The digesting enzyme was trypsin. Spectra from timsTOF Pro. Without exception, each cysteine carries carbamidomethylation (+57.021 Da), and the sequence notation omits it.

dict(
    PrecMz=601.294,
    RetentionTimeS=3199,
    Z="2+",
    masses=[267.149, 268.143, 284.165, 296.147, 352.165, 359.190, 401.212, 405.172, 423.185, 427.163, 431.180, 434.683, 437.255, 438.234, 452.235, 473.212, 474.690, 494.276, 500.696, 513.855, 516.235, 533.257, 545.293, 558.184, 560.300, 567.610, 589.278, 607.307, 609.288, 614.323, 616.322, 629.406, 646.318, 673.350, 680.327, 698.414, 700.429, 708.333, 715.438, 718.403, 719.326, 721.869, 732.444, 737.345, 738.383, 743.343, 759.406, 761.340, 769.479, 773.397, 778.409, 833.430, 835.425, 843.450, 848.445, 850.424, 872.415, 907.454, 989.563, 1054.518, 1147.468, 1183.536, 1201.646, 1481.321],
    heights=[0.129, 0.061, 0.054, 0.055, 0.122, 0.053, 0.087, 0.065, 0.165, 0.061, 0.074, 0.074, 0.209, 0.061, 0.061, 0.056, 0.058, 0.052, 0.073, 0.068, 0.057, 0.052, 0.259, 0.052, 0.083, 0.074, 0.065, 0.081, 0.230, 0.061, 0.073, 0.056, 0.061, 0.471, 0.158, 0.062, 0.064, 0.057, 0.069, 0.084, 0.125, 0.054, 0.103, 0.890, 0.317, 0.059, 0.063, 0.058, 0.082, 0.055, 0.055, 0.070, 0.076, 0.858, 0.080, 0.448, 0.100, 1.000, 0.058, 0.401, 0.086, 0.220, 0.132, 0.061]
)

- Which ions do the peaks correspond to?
  423.19 is y3 +M[+15.9949]EK; 609.29 is y5 +SV; 737.35 is y7 +GA; 850.42 is y8 +L; 907.45 is y9 +G; 1054.52 is y10 +F; 352.17 is b3 +FFG; 680.33 is b7; 359.19 is y3-CH4SO; 405.17 is y3-H2O; 545.29 is y5-CH4SO; 296.15 is y5-H2O^2+; 616.32 is y6-CH4SO; 673.35 is y7-CH4SO; 719.33 is y7-H2O; 843.45 is y9-CH4SO; 267.15 is a2

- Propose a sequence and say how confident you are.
  FFGLGASVM[+15.9949]EK
Confidence in the match: 0.99

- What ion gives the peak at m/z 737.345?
  Peak m/z 737.345 -> y7: the last 7 residues (GASVMEK), charge 1+.

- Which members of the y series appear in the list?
  y3, y5, y7, y8, y9 and y10.

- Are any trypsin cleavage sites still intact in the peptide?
  Zero.

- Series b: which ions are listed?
  b3 and b7.